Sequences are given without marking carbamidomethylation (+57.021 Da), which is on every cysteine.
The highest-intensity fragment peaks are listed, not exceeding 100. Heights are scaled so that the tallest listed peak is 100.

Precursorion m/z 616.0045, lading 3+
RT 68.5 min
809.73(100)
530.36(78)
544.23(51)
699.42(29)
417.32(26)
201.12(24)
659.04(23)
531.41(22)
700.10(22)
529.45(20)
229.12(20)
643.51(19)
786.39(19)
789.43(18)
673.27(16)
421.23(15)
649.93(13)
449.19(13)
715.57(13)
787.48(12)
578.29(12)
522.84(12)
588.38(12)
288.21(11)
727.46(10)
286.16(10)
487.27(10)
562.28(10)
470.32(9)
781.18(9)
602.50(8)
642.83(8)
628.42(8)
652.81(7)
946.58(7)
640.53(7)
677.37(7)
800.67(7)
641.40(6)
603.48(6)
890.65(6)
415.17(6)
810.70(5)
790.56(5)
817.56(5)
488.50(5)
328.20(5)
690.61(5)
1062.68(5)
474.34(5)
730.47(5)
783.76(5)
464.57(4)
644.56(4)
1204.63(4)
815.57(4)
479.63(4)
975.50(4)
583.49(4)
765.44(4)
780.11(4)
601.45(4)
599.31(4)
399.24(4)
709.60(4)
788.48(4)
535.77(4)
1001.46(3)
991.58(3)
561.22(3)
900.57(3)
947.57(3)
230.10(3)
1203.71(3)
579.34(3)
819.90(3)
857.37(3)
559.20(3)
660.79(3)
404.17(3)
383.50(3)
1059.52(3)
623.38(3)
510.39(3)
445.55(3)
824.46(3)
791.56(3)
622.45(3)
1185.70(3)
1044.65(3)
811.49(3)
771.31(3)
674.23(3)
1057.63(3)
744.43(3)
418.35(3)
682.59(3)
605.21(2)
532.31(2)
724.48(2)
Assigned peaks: 201.12 is a2, 229.12 is b2, 286.16 is b3, 288.21 is y2, 399.24 is y3-H2O, 417.32 is y3, 418.35 is y3 isotope, 421.23 is a4, 449.19 is b4, 529.45 is y9 2+, 530.36 is y4, 531.41 is y4 isotope, 544.23 is b5-H2O, 562.28 is b5, 602.50 is b11 2+, 642.83 is y11 2+, 643.51 is y5, 644.56 is y5 isotope, 649.93 is b12-H2O 2+, 659.04 is b12 2+, 673.27 is b6-NH3, 674.23 is b6-NH3 isotope, 699.42 is y12 2+, 715.57 is b13 2+, 730.47 is y6, 781.18 is y13 2+, 789.43 is b7, 790.56 is b7 isotope, 809.73 is y14 2+, 1001.46 is b9, 1057.63 is y9, 1203.71 is b11
Leading candidate: DLGYLKVPDDSLIELR
Posterior probability: 0.99
Molecular formula: C83H136N20O27; Calculated mass: 1844.9884 Da; Precursor mass error: +1.8 ppm; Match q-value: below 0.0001; From protein: Ribonuclease J (rnj, U1EUU8); Residues: 296-311; Precursor neutral mass: 1844.992 Da; Residues the ladder does not order: D1-L2, K6-V7, P8-D9, L15-R16

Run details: Origin (species): Cutibacterium granulosum DSM 20700. Enzyme: trypsin. Precursors were fragmented using CID; instrument: Orbitrap Fusion Lumos. MS2 resolution: low (0.5 m/z tolerance).